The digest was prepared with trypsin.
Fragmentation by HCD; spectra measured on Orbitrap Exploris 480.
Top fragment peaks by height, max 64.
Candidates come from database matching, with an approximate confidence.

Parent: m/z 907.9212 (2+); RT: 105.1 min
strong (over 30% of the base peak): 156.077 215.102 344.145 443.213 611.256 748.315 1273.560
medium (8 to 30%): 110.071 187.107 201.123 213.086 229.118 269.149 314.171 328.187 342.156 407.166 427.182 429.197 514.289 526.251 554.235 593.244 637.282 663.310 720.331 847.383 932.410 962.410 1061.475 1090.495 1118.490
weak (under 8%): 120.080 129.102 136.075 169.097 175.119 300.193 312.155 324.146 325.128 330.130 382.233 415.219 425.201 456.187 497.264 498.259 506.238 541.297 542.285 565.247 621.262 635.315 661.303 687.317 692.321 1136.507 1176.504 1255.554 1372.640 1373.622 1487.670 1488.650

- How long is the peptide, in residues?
  16 residues in total.

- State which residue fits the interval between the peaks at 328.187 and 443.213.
  The gap is 115.026, which matches aspartate (D), residue mass 115.027.

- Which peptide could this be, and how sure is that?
  - VDIDVPDVDVHGPDWH (99%)

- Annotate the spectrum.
  110.071 imm. H
156.077 y1
187.107 a2
201.123 int. DI-CO
213.086 int. PD
215.102 b2
229.118 int. DI
300.193 a3
312.155 int. DVP
314.171 int. VDV
324.146 y2-H2O
328.187 b3
330.130 int. DVD
342.156 y2
344.145 int. DID
407.166 int. HGPD
415.219 a4
425.201 b4-H2O
427.182 int. DVPD
429.197 int. DVDV
443.213 b4
456.187 int. GPDW
514.289 a5
526.251 int. PDVDV
542.285 b5
554.235 y4
593.244 y5-H2O
611.256 y5
637.282 y11^2
663.310 int. PDVDVH
748.315 y6
847.383 y7
962.410 y8
1061.475 y9
1176.504 y10
1255.554 y11-H2O
1273.560 y11

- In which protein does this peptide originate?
  AHNAK nucleoprotein (Ahnak, E9Q616), residues 2606 to 2621.

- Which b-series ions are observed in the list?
  b2, b3, b4 and b5.